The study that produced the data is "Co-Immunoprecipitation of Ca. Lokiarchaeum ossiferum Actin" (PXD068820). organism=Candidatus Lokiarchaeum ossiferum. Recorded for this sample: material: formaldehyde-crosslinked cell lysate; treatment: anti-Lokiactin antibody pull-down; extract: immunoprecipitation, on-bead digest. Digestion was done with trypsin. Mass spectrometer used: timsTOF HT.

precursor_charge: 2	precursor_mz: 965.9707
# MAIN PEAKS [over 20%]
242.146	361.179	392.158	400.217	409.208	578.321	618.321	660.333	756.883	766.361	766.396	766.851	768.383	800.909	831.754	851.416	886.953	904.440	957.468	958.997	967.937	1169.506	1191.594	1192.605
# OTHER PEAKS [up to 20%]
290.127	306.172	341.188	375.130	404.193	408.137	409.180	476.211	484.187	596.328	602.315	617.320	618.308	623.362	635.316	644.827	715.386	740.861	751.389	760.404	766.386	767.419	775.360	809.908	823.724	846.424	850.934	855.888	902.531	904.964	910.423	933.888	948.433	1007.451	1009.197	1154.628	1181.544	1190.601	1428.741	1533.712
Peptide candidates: {"LQGTPVAQMTEDAIDGER": 0.40}
Measured neutral mass: 1929.927 Da
Fragment matches: {"766.361": "y14 2+", "400.217": "b4", "242.146": "b2", "361.179": "y3", "660.333": "y6", "578.321": "b6-H2O", "775.360": "y7", "476.211": "y4"}